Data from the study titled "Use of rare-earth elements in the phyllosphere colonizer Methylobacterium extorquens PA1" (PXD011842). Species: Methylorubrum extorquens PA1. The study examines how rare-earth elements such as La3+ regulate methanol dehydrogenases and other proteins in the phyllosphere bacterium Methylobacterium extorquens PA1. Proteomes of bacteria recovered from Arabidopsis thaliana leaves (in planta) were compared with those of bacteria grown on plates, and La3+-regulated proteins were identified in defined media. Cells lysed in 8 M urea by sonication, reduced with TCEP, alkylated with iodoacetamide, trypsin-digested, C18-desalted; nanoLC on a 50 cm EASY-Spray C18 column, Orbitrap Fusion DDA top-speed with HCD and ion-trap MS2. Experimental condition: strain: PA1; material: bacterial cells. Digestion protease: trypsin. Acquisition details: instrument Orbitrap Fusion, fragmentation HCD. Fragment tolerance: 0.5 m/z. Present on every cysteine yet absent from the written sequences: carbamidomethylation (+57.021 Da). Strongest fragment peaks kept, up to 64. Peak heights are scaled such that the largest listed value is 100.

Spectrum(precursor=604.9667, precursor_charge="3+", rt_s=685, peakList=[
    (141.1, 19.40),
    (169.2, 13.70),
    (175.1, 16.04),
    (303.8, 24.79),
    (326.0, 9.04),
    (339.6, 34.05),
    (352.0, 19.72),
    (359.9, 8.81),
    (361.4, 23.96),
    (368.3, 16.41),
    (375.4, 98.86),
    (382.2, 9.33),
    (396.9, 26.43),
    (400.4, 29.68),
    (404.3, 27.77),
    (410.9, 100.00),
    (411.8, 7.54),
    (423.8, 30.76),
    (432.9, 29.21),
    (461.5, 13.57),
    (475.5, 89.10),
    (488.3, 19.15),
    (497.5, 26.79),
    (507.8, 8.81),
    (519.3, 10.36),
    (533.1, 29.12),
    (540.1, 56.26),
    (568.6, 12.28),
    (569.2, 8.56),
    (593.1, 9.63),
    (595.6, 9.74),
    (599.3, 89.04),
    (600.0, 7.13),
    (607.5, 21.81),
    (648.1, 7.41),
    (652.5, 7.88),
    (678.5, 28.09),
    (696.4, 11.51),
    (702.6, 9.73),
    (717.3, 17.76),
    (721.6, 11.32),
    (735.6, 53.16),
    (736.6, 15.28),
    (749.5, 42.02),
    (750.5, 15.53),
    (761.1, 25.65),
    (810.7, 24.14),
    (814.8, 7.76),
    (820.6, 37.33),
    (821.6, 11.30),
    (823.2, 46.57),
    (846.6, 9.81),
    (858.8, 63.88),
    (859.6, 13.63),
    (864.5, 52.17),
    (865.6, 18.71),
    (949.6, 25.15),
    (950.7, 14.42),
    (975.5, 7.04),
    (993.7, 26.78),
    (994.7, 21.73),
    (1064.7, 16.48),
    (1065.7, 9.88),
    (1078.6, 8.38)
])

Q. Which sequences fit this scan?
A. PAGRPGAAAAEEESDTKR
Confidence in the match: confident, 99%
Next best: nothing close

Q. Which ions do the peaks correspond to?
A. [(141.1, "a2"), (169.2, "b2"), (303.8, "y5 2+"), (368.3, "y6 2+"), (375.4, "b9 2+"), (404.3, "y3"), (410.9, "b10 2+"), (432.9, "y7 2+"), (461.5, "b5-H2O"), (475.5, "b11 2+"), (497.5, "y8 2+"), (519.3, "y4"), (533.1, "y9 2+"), (540.1, "b12 2+"), (568.6, "y10 2+"), (595.6, "b13-H2O 2+ or y11-NH3 2+"), (599.3, "p-H2O 3+"), (607.5, "b7"), (648.1, "b14 2+"), (678.5, "b8"), (696.4, "b15-H2O 2+"), (735.6, "y6"), (736.6, "y6 iso1"), (749.5, "b9"), (750.5, "b9 iso1"), (814.8, "y16-NH3 2+"), (820.6, "b10"), (821.6, "b10 iso1"), (823.2, "y16 2+"), (858.8, "y17 2+"), (864.5, "y7"), (865.6, "y7 iso1"), (949.6, "b11"), (950.7, "b11 iso1"), (975.5, "y8-H2O"), (993.7, "y8"), (1064.7, "y9"), (1065.7, "y9 iso1"), (1078.6, "b12")]

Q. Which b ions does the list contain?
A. b2, b7, b8, b9, b10, b11, b12 and b14.